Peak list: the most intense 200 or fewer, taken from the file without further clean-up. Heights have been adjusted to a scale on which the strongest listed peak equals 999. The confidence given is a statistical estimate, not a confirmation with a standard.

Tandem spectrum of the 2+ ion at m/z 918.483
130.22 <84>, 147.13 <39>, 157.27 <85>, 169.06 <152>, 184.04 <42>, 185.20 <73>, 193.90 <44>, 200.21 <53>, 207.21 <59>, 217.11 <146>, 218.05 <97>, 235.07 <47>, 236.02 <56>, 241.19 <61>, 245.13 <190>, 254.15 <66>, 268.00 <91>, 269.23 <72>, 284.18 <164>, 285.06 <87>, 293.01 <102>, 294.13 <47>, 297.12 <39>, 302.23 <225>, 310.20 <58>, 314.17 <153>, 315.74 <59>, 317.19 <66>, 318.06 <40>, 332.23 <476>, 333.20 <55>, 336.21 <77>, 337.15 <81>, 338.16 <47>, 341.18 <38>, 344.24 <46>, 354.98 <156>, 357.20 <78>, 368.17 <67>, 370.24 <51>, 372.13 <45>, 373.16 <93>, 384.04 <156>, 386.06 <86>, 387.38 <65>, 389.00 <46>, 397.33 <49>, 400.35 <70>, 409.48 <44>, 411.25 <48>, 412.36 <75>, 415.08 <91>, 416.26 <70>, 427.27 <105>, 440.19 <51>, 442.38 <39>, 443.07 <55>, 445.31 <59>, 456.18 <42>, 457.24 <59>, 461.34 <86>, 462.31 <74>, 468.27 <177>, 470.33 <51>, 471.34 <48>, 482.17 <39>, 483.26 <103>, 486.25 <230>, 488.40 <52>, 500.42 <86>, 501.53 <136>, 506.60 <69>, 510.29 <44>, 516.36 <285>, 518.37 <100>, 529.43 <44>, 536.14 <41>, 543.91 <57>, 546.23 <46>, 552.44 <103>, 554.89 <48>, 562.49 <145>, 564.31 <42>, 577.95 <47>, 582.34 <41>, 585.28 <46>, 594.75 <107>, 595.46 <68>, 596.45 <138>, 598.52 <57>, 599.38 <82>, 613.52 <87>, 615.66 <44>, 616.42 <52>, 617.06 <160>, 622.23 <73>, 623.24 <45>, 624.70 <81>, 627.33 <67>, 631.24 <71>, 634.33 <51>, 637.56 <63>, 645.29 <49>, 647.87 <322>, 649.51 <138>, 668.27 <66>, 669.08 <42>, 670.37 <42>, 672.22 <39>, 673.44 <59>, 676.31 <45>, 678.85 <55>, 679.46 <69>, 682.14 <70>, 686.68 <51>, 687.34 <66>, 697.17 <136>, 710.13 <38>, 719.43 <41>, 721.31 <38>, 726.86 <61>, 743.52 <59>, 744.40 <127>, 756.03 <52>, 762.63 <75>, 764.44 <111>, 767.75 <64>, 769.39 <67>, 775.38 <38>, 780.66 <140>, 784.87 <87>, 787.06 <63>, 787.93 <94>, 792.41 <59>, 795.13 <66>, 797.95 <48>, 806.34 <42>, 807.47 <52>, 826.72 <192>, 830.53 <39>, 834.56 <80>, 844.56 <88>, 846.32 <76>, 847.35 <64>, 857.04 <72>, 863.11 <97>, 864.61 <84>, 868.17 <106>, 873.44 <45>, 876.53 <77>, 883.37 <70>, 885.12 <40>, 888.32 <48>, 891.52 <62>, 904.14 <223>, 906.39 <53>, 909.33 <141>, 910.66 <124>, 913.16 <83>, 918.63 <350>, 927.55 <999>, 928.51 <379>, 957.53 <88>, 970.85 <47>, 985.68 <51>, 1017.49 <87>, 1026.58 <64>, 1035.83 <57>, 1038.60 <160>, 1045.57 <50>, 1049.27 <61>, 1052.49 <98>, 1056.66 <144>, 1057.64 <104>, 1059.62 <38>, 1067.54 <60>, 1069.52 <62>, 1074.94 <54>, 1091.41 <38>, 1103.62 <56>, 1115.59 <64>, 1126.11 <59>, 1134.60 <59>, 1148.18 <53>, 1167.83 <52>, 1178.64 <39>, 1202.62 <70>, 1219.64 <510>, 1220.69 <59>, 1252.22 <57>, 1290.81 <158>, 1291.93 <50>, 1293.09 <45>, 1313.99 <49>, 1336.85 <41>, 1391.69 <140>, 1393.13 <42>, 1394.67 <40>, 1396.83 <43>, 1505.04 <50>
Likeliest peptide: LMSLTAYEPSGAVALNAK
How sure: 0.99
Mods: none | Calculated monoisotopic mass: 1834.9499 Da | Matched intensity: 26% | Order not fixed by the main ion series: L1-M2, S3-T5, G11-V13, A14-A17
Identified fragments: y1 (147.13), y5 (516.36), y8 (743.52), y9 (830.53), y10 (927.55), y11 (1056.66), y12 (1219.64), y13 (1290.81), b2 (245.13), b5 (546.23), y2-H2O (200.21), y11-H2O (1038.60), y12-NH3 (1202.62), b6-H2O (599.38), b8-H2O (891.52), a2 (217.11), a5 (518.37), b3-H2O or y3-H2O (314.17), y3 or b3 (332.23), b4-H2O or y4-H2O (427.27), b14 or y14 (1391.69), y10 M+1 (928.51), y11 M+1 (1057.64), y12 M+1 (1220.69), y13 M+1 (1291.93)

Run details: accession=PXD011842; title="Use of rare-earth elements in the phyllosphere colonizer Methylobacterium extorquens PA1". Biological source: Methylorubrum extorquens PA1. Recorded for this sample: strain: PA1; material: bacterial cells; setting: in planta (Arabidopsis thaliana phyllosphere). The proteins were cleaved with trypsin. Measured on Orbitrap Fusion (HCD). Low-resolution MS/MS; allow 0.5 m/z on fragment masses.